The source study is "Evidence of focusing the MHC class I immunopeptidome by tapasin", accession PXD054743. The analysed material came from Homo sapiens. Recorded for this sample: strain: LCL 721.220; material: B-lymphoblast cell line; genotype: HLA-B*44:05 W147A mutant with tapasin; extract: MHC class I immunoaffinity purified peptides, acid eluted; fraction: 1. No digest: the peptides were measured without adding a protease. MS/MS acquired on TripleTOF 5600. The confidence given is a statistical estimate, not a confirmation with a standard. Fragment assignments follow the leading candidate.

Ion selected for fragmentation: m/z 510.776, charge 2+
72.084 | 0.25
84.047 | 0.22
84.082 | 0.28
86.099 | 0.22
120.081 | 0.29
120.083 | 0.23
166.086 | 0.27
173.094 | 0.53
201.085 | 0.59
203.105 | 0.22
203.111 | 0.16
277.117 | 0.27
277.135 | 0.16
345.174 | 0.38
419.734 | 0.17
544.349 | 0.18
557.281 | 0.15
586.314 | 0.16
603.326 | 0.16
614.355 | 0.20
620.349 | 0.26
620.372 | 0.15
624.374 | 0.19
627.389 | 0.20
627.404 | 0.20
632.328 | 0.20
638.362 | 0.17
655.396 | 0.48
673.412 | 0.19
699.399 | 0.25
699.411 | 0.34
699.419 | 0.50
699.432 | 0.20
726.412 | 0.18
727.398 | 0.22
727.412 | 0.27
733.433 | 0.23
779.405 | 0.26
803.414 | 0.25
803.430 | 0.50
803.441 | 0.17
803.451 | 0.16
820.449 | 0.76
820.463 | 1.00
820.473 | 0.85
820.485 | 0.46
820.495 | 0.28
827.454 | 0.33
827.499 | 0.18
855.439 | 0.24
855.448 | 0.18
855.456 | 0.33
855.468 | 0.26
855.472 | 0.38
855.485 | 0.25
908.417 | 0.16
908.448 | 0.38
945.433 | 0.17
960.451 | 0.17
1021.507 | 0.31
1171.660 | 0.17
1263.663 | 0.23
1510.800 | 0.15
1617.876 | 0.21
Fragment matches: 820.463 = y7, 201.085 = b2, 173.094 = a2, 699.411 = a7, 120.081 = imm. F, 727.412 = b7, 166.086 = y1, 277.117 = y2-NH3, 620.349 = y5, 855.468 = b8, 733.433 = y6, 803.441 = y7-NH3, 603.326 = y5-NH3
Assignment: AESLRGLQF (very high, 99%)
Chemical formula: C45H73N13O14; Theoretical neutral mass: 1019.5400 Da; Intensity explained: 26%; Bond coverage: 5 of 8; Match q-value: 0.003; Protein match: Transmembrane protein 91 (TMEM91, Q6ZNR0); Residues: 41-49; Precursor neutral mass: 1019.537 Da; Stretches of unproven order: A1-E2, R5-L7